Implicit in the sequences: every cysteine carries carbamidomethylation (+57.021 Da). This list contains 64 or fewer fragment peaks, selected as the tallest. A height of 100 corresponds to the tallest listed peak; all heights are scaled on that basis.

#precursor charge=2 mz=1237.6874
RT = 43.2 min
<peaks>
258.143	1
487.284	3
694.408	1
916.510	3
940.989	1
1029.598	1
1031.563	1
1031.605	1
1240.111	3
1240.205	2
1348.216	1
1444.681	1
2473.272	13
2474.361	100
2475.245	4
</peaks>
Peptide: GVTKPIVLDVTFNGVGSGFVPGSVK - uncertain
Precursor neutral mass: 2473.360 Da
Annotated peaks: 258.143 b(3); 487.284 y(5); 2474.361 precursor

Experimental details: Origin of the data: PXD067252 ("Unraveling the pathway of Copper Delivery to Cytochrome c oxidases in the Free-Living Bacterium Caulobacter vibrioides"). Sampled organism(s): Caulobacter vibrioides NA1000. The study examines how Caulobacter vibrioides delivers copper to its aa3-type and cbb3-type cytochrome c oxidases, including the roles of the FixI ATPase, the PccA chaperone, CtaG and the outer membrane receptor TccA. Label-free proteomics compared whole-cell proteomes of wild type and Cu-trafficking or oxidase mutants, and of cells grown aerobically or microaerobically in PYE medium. Recorded for this sample: strain: NA1000; material: whole cells. Peptides were produced with trypsin as the protease. Recorded on timsTOF Pro.